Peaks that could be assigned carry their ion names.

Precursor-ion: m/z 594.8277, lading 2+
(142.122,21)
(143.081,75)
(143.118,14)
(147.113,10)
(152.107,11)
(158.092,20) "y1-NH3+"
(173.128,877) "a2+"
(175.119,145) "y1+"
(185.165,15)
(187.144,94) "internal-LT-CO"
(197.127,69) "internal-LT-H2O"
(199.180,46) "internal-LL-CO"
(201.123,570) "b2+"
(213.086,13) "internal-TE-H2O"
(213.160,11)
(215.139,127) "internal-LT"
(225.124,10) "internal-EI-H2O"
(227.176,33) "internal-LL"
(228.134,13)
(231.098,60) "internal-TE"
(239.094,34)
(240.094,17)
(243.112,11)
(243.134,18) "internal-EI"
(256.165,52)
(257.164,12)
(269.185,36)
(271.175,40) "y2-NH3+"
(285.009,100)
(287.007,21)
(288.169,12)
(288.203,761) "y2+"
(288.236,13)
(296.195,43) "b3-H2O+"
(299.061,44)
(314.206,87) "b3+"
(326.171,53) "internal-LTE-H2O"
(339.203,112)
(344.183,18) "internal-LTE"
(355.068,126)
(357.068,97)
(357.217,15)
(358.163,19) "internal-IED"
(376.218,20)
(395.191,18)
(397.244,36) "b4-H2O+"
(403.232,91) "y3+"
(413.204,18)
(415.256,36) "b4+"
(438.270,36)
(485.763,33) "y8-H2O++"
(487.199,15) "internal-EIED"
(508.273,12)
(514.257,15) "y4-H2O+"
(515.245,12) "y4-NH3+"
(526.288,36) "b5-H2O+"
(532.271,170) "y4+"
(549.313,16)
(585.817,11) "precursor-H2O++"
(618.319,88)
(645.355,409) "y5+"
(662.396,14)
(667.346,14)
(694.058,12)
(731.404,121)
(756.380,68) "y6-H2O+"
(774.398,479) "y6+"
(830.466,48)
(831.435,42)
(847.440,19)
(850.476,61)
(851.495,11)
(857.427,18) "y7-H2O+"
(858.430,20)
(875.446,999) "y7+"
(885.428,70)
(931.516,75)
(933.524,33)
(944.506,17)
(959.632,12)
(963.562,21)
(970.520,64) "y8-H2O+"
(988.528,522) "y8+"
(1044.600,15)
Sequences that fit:
1. SLLTEIEDLR | confident
PTMs: none
Theoretical neutral mass: 1187.6398 Da
Bond coverage: 8 of 9
Measured neutral mass: 1187.641 Da
Residues whose order the peaks leave open: S1-L2

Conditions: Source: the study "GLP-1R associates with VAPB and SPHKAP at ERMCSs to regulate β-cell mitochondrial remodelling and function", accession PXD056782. The biological source of the sample is Rattus norvegicus. Protease used: trypsin. Tandem mass spectra were obtained on Q Exactive by means of HCD fragmentation.